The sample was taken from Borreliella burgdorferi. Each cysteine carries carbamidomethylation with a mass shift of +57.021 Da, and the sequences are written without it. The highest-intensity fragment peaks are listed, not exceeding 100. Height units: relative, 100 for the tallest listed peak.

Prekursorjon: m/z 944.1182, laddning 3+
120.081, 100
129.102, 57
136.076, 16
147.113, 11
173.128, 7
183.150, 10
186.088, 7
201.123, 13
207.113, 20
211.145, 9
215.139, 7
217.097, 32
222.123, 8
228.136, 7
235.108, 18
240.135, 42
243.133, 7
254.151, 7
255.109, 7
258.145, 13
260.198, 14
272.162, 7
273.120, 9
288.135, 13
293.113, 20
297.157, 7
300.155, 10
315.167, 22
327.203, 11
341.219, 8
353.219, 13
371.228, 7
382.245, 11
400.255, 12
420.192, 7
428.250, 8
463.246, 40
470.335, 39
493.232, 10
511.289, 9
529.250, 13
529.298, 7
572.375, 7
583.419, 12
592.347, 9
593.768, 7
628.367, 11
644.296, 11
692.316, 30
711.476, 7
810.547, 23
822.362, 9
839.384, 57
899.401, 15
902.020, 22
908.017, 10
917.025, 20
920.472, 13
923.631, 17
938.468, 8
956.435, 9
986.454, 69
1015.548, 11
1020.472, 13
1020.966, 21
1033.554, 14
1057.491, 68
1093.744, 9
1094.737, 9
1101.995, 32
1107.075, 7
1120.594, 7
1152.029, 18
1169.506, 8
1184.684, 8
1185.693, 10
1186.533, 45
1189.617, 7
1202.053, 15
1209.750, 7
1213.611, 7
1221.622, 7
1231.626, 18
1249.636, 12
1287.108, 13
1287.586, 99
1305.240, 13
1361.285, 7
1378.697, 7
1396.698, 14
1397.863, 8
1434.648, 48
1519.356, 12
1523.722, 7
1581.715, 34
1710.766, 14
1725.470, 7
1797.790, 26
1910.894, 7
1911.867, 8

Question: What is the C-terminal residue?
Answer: Lysine (K).

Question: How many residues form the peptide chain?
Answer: Number of residues: 23.

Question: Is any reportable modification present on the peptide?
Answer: No modification to report.

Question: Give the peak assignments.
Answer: y1 +K at 147.113, y3 +CR at 463.246, y5 +ND at 692.316, y6 +F at 839.384, y6²⁺ at 420.192, y7 +F at 986.454, y8 +A at 1057.491, y8²⁺ at 529.250, y9 +E at 1186.533, y9²⁺ at 593.768, y10 +T at 1287.586, y10²⁺ at 644.296, y11 +F at 1434.648, y12 +F at 1581.715, y13 +E at 1710.766, y14 +S at 1797.790, y14²⁺ at 899.401, y15 +I at 1910.894, y16²⁺ +E at 1020.472, y17²⁺ +Y at 1101.995, y19²⁺ +TV at 1202.053, y21²⁺ +GL at 1287.108, b2 +EK at 258.145, b3 +G at 315.167, b4 +L at 428.250, b5 +T at 529.298, b6 +V at 628.367, b8 +YE at 920.472, b9 +I at 1033.554, b10 +S at 1120.594, b11 +E at 1249.636, b12 +F at 1396.698, y1-H2O at 129.102, y6-NH3 at 822.362, y9-NH3 at 1169.506, b2-H2O at 240.135, b3-H2O at 297.157, b5-H2O at 511.289, b9-H2O at 1015.548, b11-H2O at 1231.626, b12-H2O at 1378.697, a4 at 400.255, internal-TV-CO at 173.128, internal-TV at 201.123, internal-LT at 215.139, internal-EI at 243.133, internal-GLT-H2O at 254.151, internal-GLT at 272.162, internal-YE at 293.113, internal-GLTV at 371.228, internal-TVYE at 493.232, F immonium at 120.081, Y immonium at 136.076, y16²⁺+i at 1020.966, y15+i at 1911.867

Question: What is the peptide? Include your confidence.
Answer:
1) EKGLTVYEISEFFTEAFFNDCRK, very high

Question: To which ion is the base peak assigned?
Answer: The ion observed at m/z 120.081 is F immonium. It represents the immonium ion of phenylalanine.

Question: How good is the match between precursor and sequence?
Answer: The calculated value is m/z 944.1179, and the resulting error is +0.3 ppm.

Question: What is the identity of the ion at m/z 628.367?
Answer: That's b6 at m/z 628.367, in other words the first 6 residues (EKGLTV), charge 1+.